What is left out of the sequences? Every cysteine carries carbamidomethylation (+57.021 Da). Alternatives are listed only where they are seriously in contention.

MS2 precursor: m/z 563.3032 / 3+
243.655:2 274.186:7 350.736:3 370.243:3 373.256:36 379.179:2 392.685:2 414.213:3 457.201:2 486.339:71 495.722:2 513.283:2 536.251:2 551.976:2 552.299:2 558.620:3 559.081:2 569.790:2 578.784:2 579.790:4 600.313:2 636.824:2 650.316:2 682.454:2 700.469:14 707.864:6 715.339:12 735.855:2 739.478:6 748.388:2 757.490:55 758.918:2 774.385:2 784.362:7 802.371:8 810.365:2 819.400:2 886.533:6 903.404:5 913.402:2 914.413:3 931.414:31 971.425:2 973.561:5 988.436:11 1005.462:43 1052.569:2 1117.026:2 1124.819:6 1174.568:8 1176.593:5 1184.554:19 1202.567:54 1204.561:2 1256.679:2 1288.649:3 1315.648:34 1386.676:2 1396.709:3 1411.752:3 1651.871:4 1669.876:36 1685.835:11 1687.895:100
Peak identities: 274.186 [y(2) +VR], 373.256 [y(3) +V], 486.339 [y(4) +L], 700.469 [y(5) +K(+86.04)], 350.736 [y(5)(2+)], 757.490 [y(6) +G], 886.533 [y(7) +E], 973.561 [y(8) +S], 1411.752 [y(12)], 414.213 [b(3) +LYH], 513.283 [b(4) +V], 600.313 [b(5) +S], 715.339 [b(6) +D], 802.371 [b(7) +S], 931.414 [b(8) +E], 988.436 [b(9) +G], 1202.567 [b(10) +K(+86.04)], 1315.648 [b(11) +L], 707.864 [b(12)(2+) +V], 1256.679 [y(11)-H2O], 784.362 [b(7)-H2O], 392.685 [b(7)-H2O(2+)], 913.402 [b(8)-H2O], 457.201 [b(8)-H2O(2+)], 1184.554 [b(10)-H2O], 1396.709 [b(12)-H2O], 748.388 [b(13)-H2O(2+)], 1174.568 [a(10)], 1687.895 [parent]
Candidate sequences: {"LYHVSDSEGK(+86.04)LVVR": "90%"}
Molecular formula: C75H122N20O24
Explained intensity: 75%
Bonds covered: 11 of 13
Protein match: Villin-1 (Vil1, Q62468)
Neutral mass: 1686.888 Da
Order not fixed by the main ion series: L1-Y2, V13-R14

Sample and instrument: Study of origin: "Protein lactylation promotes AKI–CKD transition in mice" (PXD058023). The biological source of the sample is Mus musculus. Experimental condition: material: kidney. Proteins were digested with trypsin. Note that the instrument was timsTOF Pro. Multiply charged fragments may be listed at their singly charged m/z, since the data were charge-deconvoluted.